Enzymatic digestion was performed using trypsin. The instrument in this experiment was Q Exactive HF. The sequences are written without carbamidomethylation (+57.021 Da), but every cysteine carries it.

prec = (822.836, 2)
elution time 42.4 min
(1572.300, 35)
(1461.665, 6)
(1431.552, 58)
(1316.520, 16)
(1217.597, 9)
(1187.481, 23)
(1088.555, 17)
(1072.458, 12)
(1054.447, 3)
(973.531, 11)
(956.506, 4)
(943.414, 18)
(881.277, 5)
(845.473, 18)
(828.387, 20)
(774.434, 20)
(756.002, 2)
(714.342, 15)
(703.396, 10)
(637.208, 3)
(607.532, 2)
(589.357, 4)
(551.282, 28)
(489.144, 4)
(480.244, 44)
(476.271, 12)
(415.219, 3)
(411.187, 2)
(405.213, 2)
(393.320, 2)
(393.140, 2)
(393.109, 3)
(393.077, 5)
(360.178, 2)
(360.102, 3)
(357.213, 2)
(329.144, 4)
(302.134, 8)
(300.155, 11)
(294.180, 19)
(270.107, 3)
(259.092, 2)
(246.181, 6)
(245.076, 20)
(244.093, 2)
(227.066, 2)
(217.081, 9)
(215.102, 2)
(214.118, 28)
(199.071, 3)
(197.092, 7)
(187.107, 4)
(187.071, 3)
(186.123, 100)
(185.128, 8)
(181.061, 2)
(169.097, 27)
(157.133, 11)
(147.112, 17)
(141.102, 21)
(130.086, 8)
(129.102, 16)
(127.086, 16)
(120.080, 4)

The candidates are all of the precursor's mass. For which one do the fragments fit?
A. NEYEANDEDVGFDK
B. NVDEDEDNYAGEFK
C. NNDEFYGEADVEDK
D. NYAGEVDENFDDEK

Best fit: B
b and y ions matched to peaks: 2 for A, 13 for B, 1 for C and 1 for D.

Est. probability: 99%
Annotation: y1+ 147.112, y2+ 294.180, y4+ 480.244, y5+ 551.282, y6+ 714.342, y7+ 828.387, y8+ 943.414, y9+ 1072.458, y10+ 1187.481, y11+ 1316.520, y12+ 1431.552, b2+ 214.118, b3+ 329.144, y1-H2O+ 129.102, y1-NH3+ 130.086, y3-H2O+ 405.213, y9-H2O+ 1054.447, b2-NH3+ 197.092, a2+ 186.123, int(GE) 187.071, int(VD-CO) 187.107, int(VD) 215.102, int(DE-CO) 217.081, int(DE-H2O) 227.066, int(DE) 245.076, int(DED) 360.102, int(DNY) 393.140, int(DEDE) 489.144, F immonium 120.080
Looks chimeric with: LADEEDQAANLTEVK (2+), giving b2+ 185.128, y2+ 246.181, b3+ 300.155, y4+ 476.271, y5+ 589.357, y6+ 703.396, y7+ 774.434, y8+ 845.473, y9+ 973.531, y10+ 1088.555, y11+ 1217.597, y13+ 1461.665